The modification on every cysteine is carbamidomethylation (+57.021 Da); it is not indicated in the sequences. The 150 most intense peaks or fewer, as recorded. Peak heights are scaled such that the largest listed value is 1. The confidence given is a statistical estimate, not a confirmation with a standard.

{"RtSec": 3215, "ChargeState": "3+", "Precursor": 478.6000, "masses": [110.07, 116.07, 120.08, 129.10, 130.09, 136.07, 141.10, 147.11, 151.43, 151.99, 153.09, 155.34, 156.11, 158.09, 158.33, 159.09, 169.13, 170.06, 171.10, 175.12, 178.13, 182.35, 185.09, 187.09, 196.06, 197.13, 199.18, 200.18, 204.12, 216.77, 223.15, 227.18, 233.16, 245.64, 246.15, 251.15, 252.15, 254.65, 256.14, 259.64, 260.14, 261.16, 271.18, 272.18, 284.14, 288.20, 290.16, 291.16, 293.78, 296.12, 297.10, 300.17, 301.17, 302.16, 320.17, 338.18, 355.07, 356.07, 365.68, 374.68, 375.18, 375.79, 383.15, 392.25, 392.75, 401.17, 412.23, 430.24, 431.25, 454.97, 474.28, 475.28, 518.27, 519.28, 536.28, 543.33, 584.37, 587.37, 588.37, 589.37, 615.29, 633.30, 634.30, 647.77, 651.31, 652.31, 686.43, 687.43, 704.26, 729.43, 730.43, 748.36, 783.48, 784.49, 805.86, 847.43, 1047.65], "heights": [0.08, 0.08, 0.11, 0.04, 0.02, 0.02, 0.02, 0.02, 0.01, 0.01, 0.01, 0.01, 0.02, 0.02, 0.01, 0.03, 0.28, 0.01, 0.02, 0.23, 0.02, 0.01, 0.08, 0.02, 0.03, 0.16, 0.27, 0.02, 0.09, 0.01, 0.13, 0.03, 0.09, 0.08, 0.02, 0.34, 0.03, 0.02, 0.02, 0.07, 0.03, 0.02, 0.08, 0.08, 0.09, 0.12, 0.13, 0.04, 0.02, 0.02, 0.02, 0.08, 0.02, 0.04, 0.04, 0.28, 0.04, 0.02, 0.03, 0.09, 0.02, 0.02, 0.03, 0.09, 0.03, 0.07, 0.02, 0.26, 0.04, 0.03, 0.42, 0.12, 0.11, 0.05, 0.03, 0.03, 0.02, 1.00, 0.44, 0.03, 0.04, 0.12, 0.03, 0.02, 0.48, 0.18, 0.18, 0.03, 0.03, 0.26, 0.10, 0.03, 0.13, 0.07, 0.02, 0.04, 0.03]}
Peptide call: HLSPTDPVLWLR
Confidence in the match: high, 99%
Molecular formula: C67H104N18O17
Theoretical neutral mass: 1432.7827 Da
Mass error: -3.1 ppm
Share of listed intensity explained: 70%
Backbone bonds with an ion: 9 of 11
From protein: Cyclin-dependent kinase 5 activator 1 (CDK5R1, Q15078)
Organism: Homo sapiens
Residues the ladder does not order: H1-L2, P4-T5
Interpreted peaks: 110.07 is imm H | 158.09 is y1-17 | 159.09 is imm W | 169.13 is PV-28 internal | 175.12 is y1 | 185.09 is SP internal | 197.13 is PV internal | 223.15 is a2 | 251.15 is b2 | 252.15 is b2 isotope | 259.64 is b5-18^2 | 260.14 is b5-18^2 isotope | 271.18 is y2-17 | 272.18 is LW-28 internal | 288.20 is y2 | 300.17 is LW internal | 301.17 is LW internal isotope | 320.17 is b3-18 | 338.18 is b3 | 365.68 is b7-18^2 | 374.68 is b7^2 | 375.18 is b7^2 isotope | 392.25 is y6^2 | 392.75 is y6^2 isotope | 401.17 is SPTD internal | 474.28 is y3 | 475.28 is y3 isotope | 518.27 is b5-18 | 519.28 is b5-18 isotope | 536.28 is b5 | 587.37 is y4 | 588.37 is y4 isotope | 589.37 is y4 2nd isotope | 633.30 is b6-18 | 634.30 is b6-18 isotope | 651.31 is b6 | 652.31 is b6 isotope | 686.43 is y5 | 687.43 is y5 isotope | 748.36 is b7 | 783.48 is y6 | 784.49 is y6 isotope | 847.43 is b8

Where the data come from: The analysed material came from Homo sapiens. Protease: trypsin. Note that fragmentation was by HCD.